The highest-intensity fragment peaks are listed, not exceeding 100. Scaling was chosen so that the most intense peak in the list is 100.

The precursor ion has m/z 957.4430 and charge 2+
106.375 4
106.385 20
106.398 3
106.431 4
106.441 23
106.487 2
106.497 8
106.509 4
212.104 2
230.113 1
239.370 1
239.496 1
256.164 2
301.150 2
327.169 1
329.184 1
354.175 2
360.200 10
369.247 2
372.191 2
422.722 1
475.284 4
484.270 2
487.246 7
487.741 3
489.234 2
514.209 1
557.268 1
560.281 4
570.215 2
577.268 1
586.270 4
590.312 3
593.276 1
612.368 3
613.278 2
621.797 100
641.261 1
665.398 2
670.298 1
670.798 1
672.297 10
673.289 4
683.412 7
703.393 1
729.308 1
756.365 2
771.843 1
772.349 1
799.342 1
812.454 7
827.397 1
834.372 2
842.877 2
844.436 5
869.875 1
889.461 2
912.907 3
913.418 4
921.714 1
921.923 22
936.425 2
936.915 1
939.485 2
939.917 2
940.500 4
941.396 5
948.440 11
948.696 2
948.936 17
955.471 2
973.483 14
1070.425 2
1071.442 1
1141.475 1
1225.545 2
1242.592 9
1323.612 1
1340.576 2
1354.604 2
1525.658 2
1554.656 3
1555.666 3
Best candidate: ASAAAGQDGPDEAGRAEGGRA
Match probability: 0.99
Modified residues: none | Elemental formula: C74H120N28O32 | Precursor error: +4.8 ppm | Intensity explained: 65% | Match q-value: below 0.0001 | Taxon: Nitratidesulfovibrio vulgaris | Observed mass: 1912.871 Da | Order not shown by the fragments: S2-A3, G6-Q7, P10-D11, G14-R15, G18-R20
Peak labels: 212.104: b3-H2O, 230.113: b3, 301.150: b4, 354.175: b5-H2O, 360.200: y4, 372.191: b5, 487.246: y10++, 489.234: y5, 557.268: b7, 560.281: y6, 593.276: y12++, 613.278: y13-NH3++, 621.797: y13++, 670.298: y14-H2O++, 670.798: y14-NH3++, 672.297: b8, 729.308: b9, 756.365: y8-NH3, 771.843: y16++, 772.349: y16++ isotope, 827.397: y9-NH3, 834.372: y18-NH3++, 842.877: y18++, 844.436: y9, 869.875: y19-NH3++, 912.907: b20++, 913.418: y20-NH3++, 921.923: y20++, 941.396: b11, 948.440: precursor-H2O++, 948.936: precursor-NH3++, 955.471: y10-H2O, 973.483: y10, 1070.425: b12, 1141.475: b13, 1225.545: y13-NH3, 1242.592: y13, 1340.576: y14-NH3, 1354.604: b15, 1525.658: y16-NH3, 1554.656: b17, 1555.666: b17 isotope

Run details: Species listed for the study: Nitratidesulfovibrio vulgaris str. Hildenborough and Methanococcus maripaludis S2. Recorded for this sample: material: whole cells; medium: CCMA medium, anaerobic, 37 °C; time: stationary phase. Proteins were proteolysed with trypsin. Peptides were fragmented with HCD and the spectra were recorded on Orbitrap Exploris 480.